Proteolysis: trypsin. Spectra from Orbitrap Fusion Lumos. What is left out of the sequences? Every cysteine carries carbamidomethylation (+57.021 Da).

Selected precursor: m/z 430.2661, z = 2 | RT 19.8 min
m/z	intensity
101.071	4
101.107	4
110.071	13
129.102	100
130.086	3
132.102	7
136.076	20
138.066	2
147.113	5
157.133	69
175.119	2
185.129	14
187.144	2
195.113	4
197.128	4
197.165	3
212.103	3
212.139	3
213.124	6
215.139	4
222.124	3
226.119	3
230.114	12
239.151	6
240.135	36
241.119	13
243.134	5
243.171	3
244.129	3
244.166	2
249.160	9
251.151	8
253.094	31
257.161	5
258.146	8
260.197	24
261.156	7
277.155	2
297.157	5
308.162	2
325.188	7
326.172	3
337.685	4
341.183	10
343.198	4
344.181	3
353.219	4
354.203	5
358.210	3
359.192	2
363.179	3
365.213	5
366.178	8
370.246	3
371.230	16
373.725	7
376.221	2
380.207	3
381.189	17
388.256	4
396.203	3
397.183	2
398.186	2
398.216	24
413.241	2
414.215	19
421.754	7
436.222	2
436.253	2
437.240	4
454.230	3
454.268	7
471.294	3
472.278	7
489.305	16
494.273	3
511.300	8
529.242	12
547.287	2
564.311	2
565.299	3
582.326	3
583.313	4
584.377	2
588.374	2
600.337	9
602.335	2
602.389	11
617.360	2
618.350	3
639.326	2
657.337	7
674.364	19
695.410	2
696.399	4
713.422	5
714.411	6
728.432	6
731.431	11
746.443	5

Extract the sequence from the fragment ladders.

Taking the precursor at m/z 430.2661 with its charge of 2+, we get a neutral mass of 858.518 Da.

Reading the y ions from the C-terminus, with water plus a proton (19.018) as the start:
y1 132.102: +113.084 = L/I
y2 260.197: +128.095 = K
y3 388.256: +128.059 = Q
y4 489.305: +101.049 = T
y5 602.389: +113.084 = L/I
y6 731.431: +129.042 = E
Remaining mass between the last y ion and MH+: 128.09 = K

b series, read from the N-terminus, starting from a proton (1.007):
b2 258.146: +257.139 = a gap consistent with E + K, or R + T
b3 371.230: +113.084 = L/I
b4 472.278: +101.048 = T
b5 600.337: +128.059 = Q
b6 728.432: +128.095 = K
MH+ less water exceeds the last b ion by 113.08, corresponding to L/I

Assigned peptide KEITQKL, theoretical mass 858.517 Da. Caveat: nothing in these steps tells L from I.

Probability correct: 0.99
Fragment ions: 132.102 = y1, 260.197 = y2, 388.256 = y3, 489.305 = y4, 602.389 = y5, 731.431 = y6, 258.146 = b2, 371.230 = b3, 472.278 = b4, 600.337 = b5, 728.432 = b6, 243.171 = y2-NH3, 370.246 = y3-H2O, 471.294 = y4-H2O, 584.377 = y5-H2O, 713.422 = y6-H2O, 714.411 = y6-NH3, 240.135 = b2-H2O, 241.119 = b2-NH3, 353.219 = b3-H2O, 354.203 = b3-NH3, 454.268 = b4-H2O, 582.326 = b5-H2O, 583.313 = b5-NH3, 101.107 = a1, 421.754 = prec-NH3²⁺, 325.188 = int ITQ-H2O, 326.172 = int EIT-H2O, 343.198 = int ITQ, 344.181 = int EIT, 358.210 = int TQK, 101.071 = immonium Q